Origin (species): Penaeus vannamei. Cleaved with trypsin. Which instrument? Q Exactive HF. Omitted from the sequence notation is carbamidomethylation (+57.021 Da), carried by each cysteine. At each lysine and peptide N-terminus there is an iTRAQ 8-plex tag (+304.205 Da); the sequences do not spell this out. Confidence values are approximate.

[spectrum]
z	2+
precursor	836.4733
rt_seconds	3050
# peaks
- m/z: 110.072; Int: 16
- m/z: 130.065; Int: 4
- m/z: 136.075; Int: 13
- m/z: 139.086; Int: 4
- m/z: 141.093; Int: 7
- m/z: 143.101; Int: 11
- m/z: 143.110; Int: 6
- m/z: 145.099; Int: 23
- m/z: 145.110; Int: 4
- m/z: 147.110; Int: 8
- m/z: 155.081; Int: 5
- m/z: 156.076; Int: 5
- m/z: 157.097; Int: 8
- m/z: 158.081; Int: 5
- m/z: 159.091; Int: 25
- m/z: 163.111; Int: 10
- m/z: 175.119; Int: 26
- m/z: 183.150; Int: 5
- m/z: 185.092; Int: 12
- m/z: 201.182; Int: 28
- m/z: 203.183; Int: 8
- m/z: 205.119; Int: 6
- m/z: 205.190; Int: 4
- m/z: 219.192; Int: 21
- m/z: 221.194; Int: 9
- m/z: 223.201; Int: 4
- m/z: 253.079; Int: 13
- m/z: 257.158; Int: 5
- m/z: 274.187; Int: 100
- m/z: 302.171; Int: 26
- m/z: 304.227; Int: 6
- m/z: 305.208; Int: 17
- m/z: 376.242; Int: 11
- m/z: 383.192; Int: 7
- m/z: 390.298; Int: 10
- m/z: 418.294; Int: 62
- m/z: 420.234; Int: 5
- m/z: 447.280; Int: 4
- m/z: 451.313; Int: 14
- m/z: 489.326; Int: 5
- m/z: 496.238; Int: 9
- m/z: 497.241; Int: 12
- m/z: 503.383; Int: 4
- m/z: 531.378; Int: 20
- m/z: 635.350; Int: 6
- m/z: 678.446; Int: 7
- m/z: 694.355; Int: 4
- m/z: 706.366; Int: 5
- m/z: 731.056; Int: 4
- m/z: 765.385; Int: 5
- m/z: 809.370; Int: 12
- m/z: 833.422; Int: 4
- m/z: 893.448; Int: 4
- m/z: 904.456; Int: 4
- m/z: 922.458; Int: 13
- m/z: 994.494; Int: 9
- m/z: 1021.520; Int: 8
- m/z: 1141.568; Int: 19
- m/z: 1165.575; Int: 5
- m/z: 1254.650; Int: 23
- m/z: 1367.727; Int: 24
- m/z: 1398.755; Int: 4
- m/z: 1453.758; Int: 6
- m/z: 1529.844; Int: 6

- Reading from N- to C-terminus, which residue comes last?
  Arginine, symbol R.

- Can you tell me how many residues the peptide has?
  12 residues long.

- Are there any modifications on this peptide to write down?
  No, none to report.

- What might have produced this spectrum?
  LIFTQAGFTDVR, firm, 99%

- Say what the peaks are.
  175.12 y(1), 257.16 y(2)-NH3, 274.19 y(2), 383.19 y(7)^2, 390.30 a(1), 418.29 b(1), 503.38 a(2), 531.38 b(2), 678.45 b(3), 694.36 y(6), 765.39 y(7), 893.45 y(8), 994.49 y(9), 1141.57 y(10), 1254.65 y(11), 1398.76 b(10)

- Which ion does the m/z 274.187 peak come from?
  You are looking at y(2) at m/z 274.187, which corresponds to the last 2 residues (VR), charge 1+.